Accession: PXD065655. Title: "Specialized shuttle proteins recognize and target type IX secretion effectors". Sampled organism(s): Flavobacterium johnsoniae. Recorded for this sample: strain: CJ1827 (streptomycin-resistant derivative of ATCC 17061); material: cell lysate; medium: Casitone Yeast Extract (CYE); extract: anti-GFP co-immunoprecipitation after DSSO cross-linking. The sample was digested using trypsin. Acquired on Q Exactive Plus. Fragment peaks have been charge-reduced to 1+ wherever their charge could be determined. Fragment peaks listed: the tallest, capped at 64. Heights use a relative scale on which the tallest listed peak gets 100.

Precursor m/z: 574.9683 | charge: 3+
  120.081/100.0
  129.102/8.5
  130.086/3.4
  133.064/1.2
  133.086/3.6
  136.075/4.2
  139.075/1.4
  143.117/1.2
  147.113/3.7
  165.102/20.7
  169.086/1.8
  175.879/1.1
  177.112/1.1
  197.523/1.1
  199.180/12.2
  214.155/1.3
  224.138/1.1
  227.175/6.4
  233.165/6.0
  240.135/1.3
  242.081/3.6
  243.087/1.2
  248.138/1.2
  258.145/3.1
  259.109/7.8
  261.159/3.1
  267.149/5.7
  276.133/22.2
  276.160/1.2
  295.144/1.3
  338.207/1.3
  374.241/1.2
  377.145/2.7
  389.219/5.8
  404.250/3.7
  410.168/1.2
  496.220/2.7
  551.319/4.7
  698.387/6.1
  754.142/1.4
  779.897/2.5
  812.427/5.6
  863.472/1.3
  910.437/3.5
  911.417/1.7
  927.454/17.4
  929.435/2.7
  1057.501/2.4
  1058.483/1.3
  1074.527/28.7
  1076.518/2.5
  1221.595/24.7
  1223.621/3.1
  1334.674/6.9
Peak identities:
mz,ion
120.081,immonium F
1074.527,y8
1221.595,y9
276.133,b2
927.454,y7
199.180,LL-CO internal
129.102,y1-H2O
259.109,b2-NH3
1334.674,y10
227.175,LL internal
698.387,y5
233.165,LF-CO internal
389.219,b3
267.149,FF-CO internal
812.427,y6
551.319,y4
404.250,y3
147.113,y1
910.437,y7-NH3
130.086,y1-NH3
258.145,y2-H2O
261.159,LF internal
377.145,FDN internal
779.897,b12-H2O²⁺
1057.501,y8-NH3
295.144,FF internal
410.168,FFD internal
374.241,LLF internal
248.138,a2
Ranking:
1. FQLLFFDNFFKEK, probability 0.99
Mods: none; Chemical formula: C87H119N17O20; Calculated mass: 1721.8817 Da; Share of listed intensity explained: 82%; Bonds covered: 10 of 12; From protein: S-formylglutathione hydrolase FrmB (SAMN05444388_102370, A0A1M5J3D3); Species: Flavobacterium johnsoniae; Neutral mass: 1721.883 Da; Order not shown by the fragments: F1-Q2, K11-E12